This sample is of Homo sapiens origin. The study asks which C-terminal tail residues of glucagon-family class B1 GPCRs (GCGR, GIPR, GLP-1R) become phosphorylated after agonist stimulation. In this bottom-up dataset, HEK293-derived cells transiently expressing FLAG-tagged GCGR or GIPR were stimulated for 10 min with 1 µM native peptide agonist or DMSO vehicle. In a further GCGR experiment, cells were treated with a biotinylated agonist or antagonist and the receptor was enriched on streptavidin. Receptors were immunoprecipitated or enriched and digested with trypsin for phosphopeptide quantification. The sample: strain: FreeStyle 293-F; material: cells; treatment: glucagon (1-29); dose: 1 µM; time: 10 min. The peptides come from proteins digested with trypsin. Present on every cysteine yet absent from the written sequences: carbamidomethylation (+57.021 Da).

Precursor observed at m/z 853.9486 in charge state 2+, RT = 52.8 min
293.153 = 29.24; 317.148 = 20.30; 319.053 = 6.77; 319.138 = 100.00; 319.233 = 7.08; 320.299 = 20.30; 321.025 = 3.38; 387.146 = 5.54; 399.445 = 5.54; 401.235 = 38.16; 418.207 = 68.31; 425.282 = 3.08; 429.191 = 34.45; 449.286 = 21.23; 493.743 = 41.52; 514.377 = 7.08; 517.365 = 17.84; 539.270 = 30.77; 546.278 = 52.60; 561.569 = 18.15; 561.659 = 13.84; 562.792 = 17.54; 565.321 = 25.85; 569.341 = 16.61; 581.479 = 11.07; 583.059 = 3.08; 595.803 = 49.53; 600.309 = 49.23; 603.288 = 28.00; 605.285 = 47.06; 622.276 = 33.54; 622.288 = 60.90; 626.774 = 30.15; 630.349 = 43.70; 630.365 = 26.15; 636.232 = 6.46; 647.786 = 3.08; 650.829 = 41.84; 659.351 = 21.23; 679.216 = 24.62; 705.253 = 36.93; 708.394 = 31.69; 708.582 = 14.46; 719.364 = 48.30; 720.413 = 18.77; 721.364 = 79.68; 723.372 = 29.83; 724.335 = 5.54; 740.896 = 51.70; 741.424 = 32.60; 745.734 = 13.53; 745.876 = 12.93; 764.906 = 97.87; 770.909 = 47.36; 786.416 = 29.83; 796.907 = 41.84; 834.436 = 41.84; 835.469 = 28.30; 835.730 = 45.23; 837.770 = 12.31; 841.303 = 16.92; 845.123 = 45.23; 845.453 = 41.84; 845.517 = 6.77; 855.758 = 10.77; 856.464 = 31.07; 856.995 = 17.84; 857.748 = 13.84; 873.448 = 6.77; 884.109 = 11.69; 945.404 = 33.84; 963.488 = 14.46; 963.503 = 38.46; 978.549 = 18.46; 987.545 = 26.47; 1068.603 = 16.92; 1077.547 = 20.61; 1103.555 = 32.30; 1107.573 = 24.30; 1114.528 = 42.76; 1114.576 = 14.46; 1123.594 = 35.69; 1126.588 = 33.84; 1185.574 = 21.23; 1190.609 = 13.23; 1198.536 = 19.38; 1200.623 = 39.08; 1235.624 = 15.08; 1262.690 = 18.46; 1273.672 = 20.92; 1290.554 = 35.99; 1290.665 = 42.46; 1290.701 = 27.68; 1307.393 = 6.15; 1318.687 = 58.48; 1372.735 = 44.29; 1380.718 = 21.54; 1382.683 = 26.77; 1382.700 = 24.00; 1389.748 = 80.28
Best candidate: NLVEQHIQDIVVHY
Probability correct: 0.95
Also possible: -
Formula: C77H119N21O23 | Monoisotopic mass: 1705.8788 Da | Intensity explained: 16% | Cleavages seen: 7 of 13 | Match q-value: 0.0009 | Source protein: Dolichyl-diphosphooligosaccharide--protein glycosyltransferase subunit 1 (RPN1, P04843) | Order taken from the database: N1-Q5, Q8-D9, H13-Y14
Assignments:
ion	m/z
y_2	319.14
y_3	418.21
b_9++	539.27
b_10++	595.80
y_5	630.37
b_6	721.36
b_7	834.44
y_7	873.45
b_9	1077.55
y_9	1123.59
b_10	1190.61